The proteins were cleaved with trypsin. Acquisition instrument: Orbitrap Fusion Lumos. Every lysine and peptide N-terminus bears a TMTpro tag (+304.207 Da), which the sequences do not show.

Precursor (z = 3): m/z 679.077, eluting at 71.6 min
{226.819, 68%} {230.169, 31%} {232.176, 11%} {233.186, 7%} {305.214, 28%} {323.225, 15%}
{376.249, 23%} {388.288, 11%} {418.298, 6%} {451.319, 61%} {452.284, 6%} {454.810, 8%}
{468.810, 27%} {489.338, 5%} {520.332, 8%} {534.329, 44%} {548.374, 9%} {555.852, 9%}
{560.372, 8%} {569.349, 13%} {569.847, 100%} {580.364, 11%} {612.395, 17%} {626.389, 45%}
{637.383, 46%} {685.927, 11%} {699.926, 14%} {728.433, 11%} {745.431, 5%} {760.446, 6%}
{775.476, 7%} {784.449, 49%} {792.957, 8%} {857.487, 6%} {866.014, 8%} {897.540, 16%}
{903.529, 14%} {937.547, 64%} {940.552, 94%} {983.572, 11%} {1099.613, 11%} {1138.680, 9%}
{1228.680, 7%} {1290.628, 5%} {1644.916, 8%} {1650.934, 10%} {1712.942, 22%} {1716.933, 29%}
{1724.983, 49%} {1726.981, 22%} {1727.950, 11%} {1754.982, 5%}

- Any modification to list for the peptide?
  No, none to report.

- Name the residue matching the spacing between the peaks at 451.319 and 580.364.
  Taking the difference yields 129.045, in agreement with glutamate (E), residue mass 129.043.

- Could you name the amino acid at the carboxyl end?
  It is lysine (K).

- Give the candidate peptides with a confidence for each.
  AKGAMALFGEK
Certainty: near certain

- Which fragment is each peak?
  451.319 y1 | 580.364 y2 | 637.383 y3 | 784.449 y4 | 897.540 y5 | 1099.613 y7 | 376.249 b1 | 468.810 b4++ | 534.329 b5++ | 1138.680 b6 | 569.847 b6++ | 626.389 b7++ | 699.926 b8++ | 728.433 b9++ | 792.957 b10++ | 305.214 cleaved tag